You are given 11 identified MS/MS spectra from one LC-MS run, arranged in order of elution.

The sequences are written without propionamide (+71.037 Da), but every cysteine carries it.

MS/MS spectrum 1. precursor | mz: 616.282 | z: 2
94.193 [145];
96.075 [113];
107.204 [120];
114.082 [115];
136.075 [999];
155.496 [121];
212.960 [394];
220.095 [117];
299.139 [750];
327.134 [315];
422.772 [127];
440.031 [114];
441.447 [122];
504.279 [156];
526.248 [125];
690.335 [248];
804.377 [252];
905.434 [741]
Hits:
* YYTNGEETVR (probable)
Fragment annotation:
94.193 [145] unknown;
96.075 [113] unknown;
107.204 [120] unknown;
114.082 [115] unknown;
136.075 [999] imm. Y;
155.496 [121] unknown;
212.960 [394] unknown;
220.095 [117] unknown;
299.139 [750] a2;
327.134 [315] b2;
422.772 [127] unknown;
440.031 [114] unknown;
441.447 [122] unknown;
504.279 [156] y4;
526.248 [125] unknown;
690.335 [248] y6;
804.377 [252] y7;
905.434 [741] y8

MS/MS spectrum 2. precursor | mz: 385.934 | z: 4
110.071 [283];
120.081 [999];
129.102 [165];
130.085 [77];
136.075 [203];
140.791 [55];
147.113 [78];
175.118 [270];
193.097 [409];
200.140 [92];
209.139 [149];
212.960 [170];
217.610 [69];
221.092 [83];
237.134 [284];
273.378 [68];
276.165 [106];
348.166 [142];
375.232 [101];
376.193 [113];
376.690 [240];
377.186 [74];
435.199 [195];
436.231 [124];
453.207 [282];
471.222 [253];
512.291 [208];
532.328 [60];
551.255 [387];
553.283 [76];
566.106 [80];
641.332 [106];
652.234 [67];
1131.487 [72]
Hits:
* HVESFGDQEHVTR (confident)
Fragment annotation:
110.071 [283] imm. H;
120.081 [999] imm. F;
129.102 [165] unknown;
130.085 [77] unknown;
136.075 [203] unknown;
140.791 [55] unknown;
147.113 [78] unknown;
175.118 [270] y1;
193.097 [409] unknown;
200.140 [92] unknown;
209.139 [149] a2;
212.960 [170] unknown;
217.610 [69] unknown;
221.092 [83] unknown;
237.134 [284] b2;
273.378 [68] unknown;
276.165 [106] y2;
348.166 [142] b3-H2O;
375.232 [101] y3;
376.193 [113] y6-H2O++;
376.690 [240] y6-NH3++;
377.186 [74] unknown;
435.199 [195] b4-H2O;
436.231 [124] unknown;
453.207 [282] b4;
471.222 [253] y8++;
512.291 [208] y4;
532.328 [60] unknown;
551.255 [387] unknown;
553.283 [76] unknown;
566.106 [80] unknown;
641.332 [106] y5;
652.234 [67] unknown;
1131.487 [72] unknown

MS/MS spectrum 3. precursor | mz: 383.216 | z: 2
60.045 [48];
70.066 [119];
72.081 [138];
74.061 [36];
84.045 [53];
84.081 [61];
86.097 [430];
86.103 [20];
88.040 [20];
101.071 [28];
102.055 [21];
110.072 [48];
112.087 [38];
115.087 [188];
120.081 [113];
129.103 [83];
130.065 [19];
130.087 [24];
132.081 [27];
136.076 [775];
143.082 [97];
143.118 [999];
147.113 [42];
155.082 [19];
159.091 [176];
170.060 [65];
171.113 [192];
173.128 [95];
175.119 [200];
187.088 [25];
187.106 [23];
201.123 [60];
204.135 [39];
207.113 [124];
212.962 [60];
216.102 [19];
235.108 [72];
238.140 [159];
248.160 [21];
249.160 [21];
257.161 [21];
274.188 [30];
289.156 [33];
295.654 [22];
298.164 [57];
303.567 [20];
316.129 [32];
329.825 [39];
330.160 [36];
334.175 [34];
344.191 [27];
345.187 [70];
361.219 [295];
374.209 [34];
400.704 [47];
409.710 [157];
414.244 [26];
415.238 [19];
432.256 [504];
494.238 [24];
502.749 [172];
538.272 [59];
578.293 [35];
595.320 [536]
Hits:
* GLYASVR (confident)
Fragment annotation:
60.045 [48] imm. S;
70.066 [119] unknown;
72.081 [138] imm. V;
74.061 [36] unknown;
84.045 [53] unknown;
84.081 [61] unknown;
86.097 [430] imm. L/I;
86.103 [20] unknown;
88.040 [20] unknown;
101.071 [28] unknown;
102.055 [21] unknown;
110.072 [48] unknown;
112.087 [38] imm. R-NH3;
115.087 [188] unknown;
120.081 [113] unknown;
129.103 [83] unknown;
130.065 [19] unknown;
130.087 [24] unknown;
132.081 [27] unknown;
136.076 [775] imm. Y;
143.082 [97] unknown;
143.118 [999] a2;
147.113 [42] unknown;
155.082 [19] unknown;
159.091 [176] unknown;
170.060 [65] unknown;
171.113 [192] b2;
173.128 [95] unknown;
175.119 [200] y1;
187.088 [25] unknown;
187.106 [23] int. SV;
201.123 [60] unknown;
204.135 [39] unknown;
207.113 [124] int. YA-CO;
212.962 [60] unknown;
216.102 [19] unknown;
235.108 [72] int. YA;
238.140 [159] unknown;
248.160 [21] unknown;
249.160 [21] unknown;
257.161 [21] y2-NH3;
274.188 [30] y2;
289.156 [33] y5-H2O++;
295.654 [22] unknown;
298.164 [57] y5++;
303.567 [20] unknown;
316.129 [32] unknown;
329.825 [39] unknown;
330.160 [36] unknown;
334.175 [34] b3;
344.191 [27] y3-NH3;
345.187 [70] unknown;
361.219 [295] y3;
374.209 [34] p-H2O++;
400.704 [47] unknown;
409.710 [157] unknown;
414.244 [26] y4-H2O;
415.238 [19] unknown;
432.256 [504] y4;
494.238 [24] unknown;
502.749 [172] unknown;
538.272 [59] unknown;
578.293 [35] y5-NH3;
595.320 [536] y5

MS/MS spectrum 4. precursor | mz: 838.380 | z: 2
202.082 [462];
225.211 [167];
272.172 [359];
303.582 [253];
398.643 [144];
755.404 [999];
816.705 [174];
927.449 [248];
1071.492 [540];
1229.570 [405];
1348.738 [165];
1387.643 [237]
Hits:
* NSSSAGTGSGDPSEGLPR (probable)
Fragment annotation:
202.082 [462] b2;
225.211 [167] unknown;
272.172 [359] y2;
303.582 [253] unknown;
398.643 [144] unknown;
755.404 [999] y7;
816.705 [174] unknown;
927.449 [248] y9;
1071.492 [540] y11;
1229.570 [405] y13;
1348.738 [165] unknown;
1387.643 [237] y15

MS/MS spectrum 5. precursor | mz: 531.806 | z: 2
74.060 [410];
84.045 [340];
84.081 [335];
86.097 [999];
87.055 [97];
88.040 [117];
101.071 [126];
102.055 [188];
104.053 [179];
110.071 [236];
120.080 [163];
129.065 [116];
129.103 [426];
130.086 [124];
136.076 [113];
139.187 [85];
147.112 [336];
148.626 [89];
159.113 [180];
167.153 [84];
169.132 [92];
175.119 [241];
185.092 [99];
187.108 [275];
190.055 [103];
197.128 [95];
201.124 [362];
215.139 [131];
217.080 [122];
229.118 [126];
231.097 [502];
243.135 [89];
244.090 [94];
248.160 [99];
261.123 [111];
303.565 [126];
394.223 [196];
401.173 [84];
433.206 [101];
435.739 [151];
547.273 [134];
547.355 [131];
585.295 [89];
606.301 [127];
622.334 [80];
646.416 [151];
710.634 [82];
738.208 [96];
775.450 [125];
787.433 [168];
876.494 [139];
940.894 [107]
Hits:
* VSTEVTLSVK (confident)
Fragment annotation:
74.060 [410] imm. T;
84.045 [340] imm. E-H2O;
84.081 [335] imm. K-NH3;
86.097 [999] imm. L/I;
87.055 [97] unknown;
88.040 [117] unknown;
101.071 [126] unknown;
102.055 [188] imm. E;
104.053 [179] unknown;
110.071 [236] unknown;
120.080 [163] unknown;
129.065 [116] unknown;
129.103 [426] y1-H2O;
130.086 [124] y1-NH3;
136.076 [113] unknown;
139.187 [85] unknown;
147.112 [336] y1;
148.626 [89] unknown;
159.113 [180] a2;
167.153 [84] unknown;
169.132 [92] unknown;
175.119 [241] unknown;
185.092 [99] unknown;
187.108 [275] b2;
190.055 [103] unknown;
197.128 [95] unknown;
201.124 [362] unknown;
215.139 [131] unknown;
217.080 [122] unknown;
229.118 [126] unknown;
231.097 [502] unknown;
243.135 [89] unknown;
244.090 [94] unknown;
248.160 [99] unknown;
261.123 [111] unknown;
303.565 [126] unknown;
394.223 [196] unknown;
401.173 [84] unknown;
433.206 [101] unknown;
435.739 [151] unknown;
547.273 [134] unknown;
547.355 [131] y5;
585.295 [89] unknown;
606.301 [127] unknown;
622.334 [80] unknown;
646.416 [151] y6;
710.634 [82] unknown;
738.208 [96] unknown;
775.450 [125] y7;
787.433 [168] unknown;
876.494 [139] y8;
940.894 [107] unknown

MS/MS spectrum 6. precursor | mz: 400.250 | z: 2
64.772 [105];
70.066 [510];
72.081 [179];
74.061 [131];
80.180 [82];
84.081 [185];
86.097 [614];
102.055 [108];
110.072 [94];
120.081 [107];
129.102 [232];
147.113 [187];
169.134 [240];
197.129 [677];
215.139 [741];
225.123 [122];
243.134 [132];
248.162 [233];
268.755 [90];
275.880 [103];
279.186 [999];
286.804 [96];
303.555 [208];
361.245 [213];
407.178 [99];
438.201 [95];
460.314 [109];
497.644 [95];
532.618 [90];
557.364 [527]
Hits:
* ELPVLTK (confident)
Fragment annotation:
64.772 [105] unknown;
70.066 [510] imm. P;
72.081 [179] imm. V;
74.061 [131] imm. T;
80.180 [82] unknown;
84.081 [185] imm. K-NH3;
86.097 [614] imm. L/I;
102.055 [108] a1;
110.072 [94] unknown;
120.081 [107] unknown;
129.102 [232] y1-H2O;
147.113 [187] y1;
169.134 [240] int. PV-CO;
197.129 [677] int. PV;
215.139 [741] a2;
225.123 [122] b2-H2O;
243.134 [132] b2;
248.162 [233] y2;
268.755 [90] unknown;
275.880 [103] unknown;
279.186 [999] y5++;
286.804 [96] unknown;
303.555 [208] unknown;
361.245 [213] y3;
407.178 [99] unknown;
438.201 [95] unknown;
460.314 [109] y4;
497.644 [95] unknown;
532.618 [90] unknown;
557.364 [527] y5

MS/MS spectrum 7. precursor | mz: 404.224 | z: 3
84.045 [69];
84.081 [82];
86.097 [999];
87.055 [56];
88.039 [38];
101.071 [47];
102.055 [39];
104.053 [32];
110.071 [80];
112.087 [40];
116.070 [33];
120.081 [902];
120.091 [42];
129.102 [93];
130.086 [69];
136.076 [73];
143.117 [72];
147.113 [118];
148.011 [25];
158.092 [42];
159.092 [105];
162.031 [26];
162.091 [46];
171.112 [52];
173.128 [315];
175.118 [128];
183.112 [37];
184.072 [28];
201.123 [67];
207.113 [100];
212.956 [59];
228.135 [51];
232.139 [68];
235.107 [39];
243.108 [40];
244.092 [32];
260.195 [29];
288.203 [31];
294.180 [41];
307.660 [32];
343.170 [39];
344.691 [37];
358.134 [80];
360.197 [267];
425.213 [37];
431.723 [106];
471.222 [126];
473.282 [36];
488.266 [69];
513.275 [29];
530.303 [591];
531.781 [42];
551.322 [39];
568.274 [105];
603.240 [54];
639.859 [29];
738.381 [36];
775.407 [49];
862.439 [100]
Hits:
* INQDPLGIQGR (confident)
Fragment annotation:
84.045 [69] imm. Q-NH3;
84.081 [82] unknown;
86.097 [999] imm. L/I;
87.055 [56] imm. N;
88.039 [38] imm. D;
101.071 [47] imm. Q;
102.055 [39] unknown;
104.053 [32] unknown;
110.071 [80] unknown;
112.087 [40] imm. R-NH3;
116.070 [33] unknown;
120.081 [902] unknown;
120.091 [42] unknown;
129.102 [93] unknown;
130.086 [69] unknown;
136.076 [73] unknown;
143.117 [72] int. LG-CO;
147.113 [118] unknown;
148.011 [25] unknown;
158.092 [42] y1-NH3;
159.092 [105] unknown;
162.031 [26] unknown;
162.091 [46] unknown;
171.112 [52] int. LG;
173.128 [315] unknown;
175.118 [128] y1;
183.112 [37] unknown;
184.072 [28] unknown;
201.123 [67] unknown;
207.113 [100] unknown;
212.956 [59] unknown;
228.135 [51] b2;
232.139 [68] y2;
235.107 [39] unknown;
243.108 [40] int. NQ;
244.092 [32] int. QD;
260.195 [29] unknown;
288.203 [31] unknown;
294.180 [41] unknown;
307.660 [32] unknown;
343.170 [39] y3-NH3;
344.691 [37] unknown;
358.134 [80] int. NQD;
360.197 [267] y3;
425.213 [37] unknown;
431.723 [106] unknown;
471.222 [126] b4;
473.282 [36] y4;
488.266 [69] unknown;
513.275 [29] y5-NH3;
530.303 [591] y5;
531.781 [42] unknown;
551.322 [39] unknown;
568.274 [105] b5;
603.240 [54] unknown;
639.859 [29] unknown;
738.381 [36] b7;
775.407 [49] unknown;
862.439 [100] unknown

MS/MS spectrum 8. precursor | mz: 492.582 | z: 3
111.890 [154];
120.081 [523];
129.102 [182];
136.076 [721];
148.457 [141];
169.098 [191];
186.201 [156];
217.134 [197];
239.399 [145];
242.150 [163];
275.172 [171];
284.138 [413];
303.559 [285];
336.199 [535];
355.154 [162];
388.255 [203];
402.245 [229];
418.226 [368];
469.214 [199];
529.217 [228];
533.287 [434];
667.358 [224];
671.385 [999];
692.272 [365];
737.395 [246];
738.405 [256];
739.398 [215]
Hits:
* CEGPAYLPWLQK (probable)
Fragment annotation:
111.890 [154] unknown;
120.081 [523] unknown;
129.102 [182] y1-H2O;
136.076 [721] imm. Y;
148.457 [141] unknown;
169.098 [191] unknown;
186.201 [156] unknown;
217.134 [197] unknown;
239.399 [145] unknown;
242.150 [163] unknown;
275.172 [171] y2;
284.138 [413] unknown;
303.559 [285] unknown;
336.199 [535] y5++;
355.154 [162] unknown;
388.255 [203] y3;
402.245 [229] unknown;
418.226 [368] unknown;
469.214 [199] unknown;
529.217 [228] b5;
533.287 [434] unknown;
667.358 [224] unknown;
671.385 [999] y5;
692.272 [365] b6;
737.395 [246] unknown;
738.405 [256] unknown;
739.398 [215] unknown

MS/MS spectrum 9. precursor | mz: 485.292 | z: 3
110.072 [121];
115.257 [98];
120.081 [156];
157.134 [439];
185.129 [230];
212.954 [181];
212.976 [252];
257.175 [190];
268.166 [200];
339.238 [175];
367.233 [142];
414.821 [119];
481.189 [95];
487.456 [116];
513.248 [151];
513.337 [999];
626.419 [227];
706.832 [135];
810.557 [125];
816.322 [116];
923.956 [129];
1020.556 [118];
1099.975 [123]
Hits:
* AISESGVALIPGLVK (probable)
Fragment annotation:
110.072 [121] unknown;
115.257 [98] unknown;
120.081 [156] unknown;
157.134 [439] a2;
185.129 [230] b2;
212.954 [181] unknown;
212.976 [252] unknown;
257.175 [190] y5++;
268.166 [200] int. IPG;
339.238 [175] unknown;
367.233 [142] int. PGLV;
414.821 [119] unknown;
481.189 [95] unknown;
487.456 [116] unknown;
513.248 [151] unknown;
513.337 [999] y5;
626.419 [227] y6;
706.832 [135] unknown;
810.557 [125] y8;
816.322 [116] unknown;
923.956 [129] unknown;
1020.556 [118] b11-H2O;
1099.975 [123] unknown

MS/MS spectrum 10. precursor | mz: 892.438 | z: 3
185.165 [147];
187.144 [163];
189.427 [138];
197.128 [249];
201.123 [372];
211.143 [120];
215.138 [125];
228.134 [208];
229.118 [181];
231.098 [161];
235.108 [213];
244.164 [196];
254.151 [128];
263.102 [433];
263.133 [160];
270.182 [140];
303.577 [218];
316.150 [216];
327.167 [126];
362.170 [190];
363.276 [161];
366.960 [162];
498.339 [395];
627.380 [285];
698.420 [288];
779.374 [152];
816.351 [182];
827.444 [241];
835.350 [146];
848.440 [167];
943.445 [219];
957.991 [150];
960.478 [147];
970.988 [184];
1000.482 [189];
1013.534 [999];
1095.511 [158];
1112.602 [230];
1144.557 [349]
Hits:
* DFVEAPSQM(+15.99)LENWVWEAEPLLR (probable)
Fragment annotation:
185.165 [147] unknown;
187.144 [163] unknown;
189.427 [138] unknown;
197.128 [249] unknown;
201.123 [372] unknown;
211.143 [120] unknown;
215.138 [125] unknown;
228.134 [208] unknown;
229.118 [181] unknown;
231.098 [161] unknown;
235.108 [213] a2;
244.164 [196] unknown;
254.151 [128] unknown;
263.102 [433] b2;
263.133 [160] unknown;
270.182 [140] unknown;
303.577 [218] unknown;
316.150 [216] unknown;
327.167 [126] unknown;
362.170 [190] b3;
363.276 [161] unknown;
366.960 [162] unknown;
498.339 [395] y4;
627.380 [285] y5;
698.420 [288] y6;
779.374 [152] unknown;
816.351 [182] unknown;
827.444 [241] unknown;
835.350 [146] unknown;
848.440 [167] unknown;
943.445 [219] unknown;
957.991 [150] unknown;
960.478 [147] unknown;
970.988 [184] unknown;
1000.482 [189] y16-NH3++;
1013.534 [999] y8;
1095.511 [158] unknown;
1112.602 [230] y9;
1144.557 [349] unknown

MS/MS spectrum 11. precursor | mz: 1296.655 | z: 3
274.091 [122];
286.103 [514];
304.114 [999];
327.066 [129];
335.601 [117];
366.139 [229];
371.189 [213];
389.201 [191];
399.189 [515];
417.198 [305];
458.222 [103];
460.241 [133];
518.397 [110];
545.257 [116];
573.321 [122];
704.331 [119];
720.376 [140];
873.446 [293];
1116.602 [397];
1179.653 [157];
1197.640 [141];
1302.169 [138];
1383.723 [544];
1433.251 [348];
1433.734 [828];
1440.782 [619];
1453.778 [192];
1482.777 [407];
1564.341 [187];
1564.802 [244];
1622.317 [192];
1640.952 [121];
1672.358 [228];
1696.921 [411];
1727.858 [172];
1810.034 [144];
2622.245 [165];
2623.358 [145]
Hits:
* SDTIQTDYVVYMDELASFIGAKPNIPWLFLTDPK (probable)
Fragment annotation:
274.091 [122] unknown;
286.103 [514] b3-H2O;
304.114 [999] b3;
327.066 [129] unknown;
335.601 [117] unknown;
366.139 [229] unknown;
371.189 [213] unknown;
389.201 [191] a4;
399.189 [515] b4-H2O;
417.198 [305] b4;
458.222 [103] int. DTIQ;
460.241 [133] y4;
518.397 [110] unknown;
545.257 [116] b5;
573.321 [122] y5;
704.331 [119] unknown;
720.376 [140] unknown;
873.446 [293] unknown;
1116.602 [397] y9;
1179.653 [157] unknown;
1197.640 [141] unknown;
1302.169 [138] y23++;
1383.723 [544] y24++;
1433.251 [348] y25++;
1433.734 [828] unknown;
1440.782 [619] y12;
1453.778 [192] unknown;
1482.777 [407] y26++;
1564.341 [187] y27++;
1564.802 [244] unknown;
1622.317 [192] unknown;
1640.952 [121] unknown;
1672.358 [228] y29++;
1696.921 [411] y15;
1727.858 [172] y30-NH3++;
1810.034 [144] y16;
2622.245 [165] unknown;
2623.358 [145] unknown

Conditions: Species: Bos taurus. Conditions of this sample: strain: German Holstein; material: kidney cortex and medulla; medium: total mixed ration, 15% crude protein. Proteins were digested with trypsin. Mass spectrometer: Q Exactive HF.